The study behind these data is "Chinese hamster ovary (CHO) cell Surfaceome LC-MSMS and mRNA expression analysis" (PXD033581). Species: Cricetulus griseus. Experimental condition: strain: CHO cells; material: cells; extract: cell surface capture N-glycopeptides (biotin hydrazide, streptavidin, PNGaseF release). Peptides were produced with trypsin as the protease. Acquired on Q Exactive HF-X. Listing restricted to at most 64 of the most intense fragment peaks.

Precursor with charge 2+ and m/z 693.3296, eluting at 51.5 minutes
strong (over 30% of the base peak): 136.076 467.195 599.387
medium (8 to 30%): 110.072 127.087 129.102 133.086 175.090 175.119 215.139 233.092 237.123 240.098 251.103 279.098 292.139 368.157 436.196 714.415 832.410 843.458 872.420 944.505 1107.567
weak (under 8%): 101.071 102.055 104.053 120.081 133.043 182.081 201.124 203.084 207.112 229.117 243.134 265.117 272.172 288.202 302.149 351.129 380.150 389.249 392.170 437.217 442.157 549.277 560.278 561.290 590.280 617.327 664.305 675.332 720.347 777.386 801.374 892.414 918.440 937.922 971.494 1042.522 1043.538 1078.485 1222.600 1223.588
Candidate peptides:
- YN(+0.98)YTEDPTILR - 0.99
PTMs: deamidation on N2
Elemental formula: C62H92N14O22
Theoretical neutral mass: 1384.6511 Da
Mass error: -4.6 ppm
Matched intensity: 51%
Backbone bonds with an ion: 8 of 10
Observed mass: 1384.645 Da
Order taken from the database: P7-I9
Assigned peaks:
mz,ion
102.06,immonium E
136.08,immonium Y
175.12,y1+
215.14,internal TI
237.12,internal YT-CO
251.10,a2+
265.12,internal YT
279.10,b2+
288.20,y2+
442.16,b3+
599.39,y5+
714.42,y6+
843.46,y7+
944.51,y8+
1107.57,y9+
1222.60,y10+